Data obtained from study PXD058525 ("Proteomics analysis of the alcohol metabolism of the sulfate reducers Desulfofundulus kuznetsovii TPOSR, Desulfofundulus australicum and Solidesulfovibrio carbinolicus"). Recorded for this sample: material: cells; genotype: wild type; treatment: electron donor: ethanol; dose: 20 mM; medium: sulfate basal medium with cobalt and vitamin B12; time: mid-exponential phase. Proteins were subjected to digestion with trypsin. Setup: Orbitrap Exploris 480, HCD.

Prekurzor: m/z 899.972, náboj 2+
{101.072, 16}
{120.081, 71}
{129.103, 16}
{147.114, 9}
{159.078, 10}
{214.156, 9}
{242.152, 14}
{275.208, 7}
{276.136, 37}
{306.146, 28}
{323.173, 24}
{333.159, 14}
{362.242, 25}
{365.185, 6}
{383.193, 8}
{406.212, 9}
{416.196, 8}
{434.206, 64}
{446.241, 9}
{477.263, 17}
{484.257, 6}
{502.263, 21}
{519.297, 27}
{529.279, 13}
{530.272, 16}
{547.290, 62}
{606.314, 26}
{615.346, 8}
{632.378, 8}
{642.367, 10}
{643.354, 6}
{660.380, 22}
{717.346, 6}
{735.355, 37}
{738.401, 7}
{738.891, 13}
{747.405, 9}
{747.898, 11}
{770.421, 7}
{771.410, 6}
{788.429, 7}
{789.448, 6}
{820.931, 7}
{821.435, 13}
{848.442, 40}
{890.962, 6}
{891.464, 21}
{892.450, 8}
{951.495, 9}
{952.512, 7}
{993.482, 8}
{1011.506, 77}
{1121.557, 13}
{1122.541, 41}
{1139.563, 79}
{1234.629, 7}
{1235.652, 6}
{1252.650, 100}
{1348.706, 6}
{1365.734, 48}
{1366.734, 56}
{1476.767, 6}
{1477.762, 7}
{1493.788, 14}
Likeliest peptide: TGFQLLQYLEEDSKK
How sure: near certain
Next best: none close
Mods: none | Theoretical neutral mass: 1797.9149 Da | Share of listed intensity explained: 90% | Cleavages seen: 13 of 14 | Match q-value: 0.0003 | Specificity: one end was not made by the enzyme
Fragment annotation:
  101.072 immonium Q
  120.081 immonium F
  129.103 y(1)-H2O
  147.114 y(1)
  159.078 b(2)
  214.156 internal QL-CO
  242.152 internal QL
  275.208 y(2)
  276.136 internal FQ
  306.146 b(3)
  333.159 internal GFQ
  362.242 y(3)
  406.212 a(4)
  416.196 b(4)-H2O
  434.206 b(4)
  446.241 internal GFQL
  477.263 y(4)
  519.297 a(5)
  529.279 b(5)-H2O
  547.290 b(5)
  606.314 y(5)
  632.378 a(6)
  642.367 b(6)-H2O
  643.354 b(6)-NH3
  660.380 b(6)
  717.346 y(6)-H2O
  735.355 y(6)
  738.401 y(12)-H2O^2
  738.891 y(12)-NH3^2
  747.405 y(12)^2
  770.421 b(7)-H2O
  771.410 b(7)-NH3
  788.429 b(7)
  820.931 y(13)^2
  821.435 y(13)^2 M+1
  848.442 y(7)
  890.962 prec-H2O^2
  891.464 prec-NH3^2
  951.495 b(8)
  993.482 y(8)-H2O
  1011.506 y(8)
  1121.557 y(9)-H2O
  1122.541 y(9)-NH3
  1139.563 y(9)
  1234.629 y(10)-H2O
  1252.650 y(10)
  1348.706 y(11)-NH3
  1365.734 y(11)
  1366.734 y(11) M+1
  1476.767 y(12)-NH3
  1477.762 y(12)-NH3 M+1
  1493.788 y(12)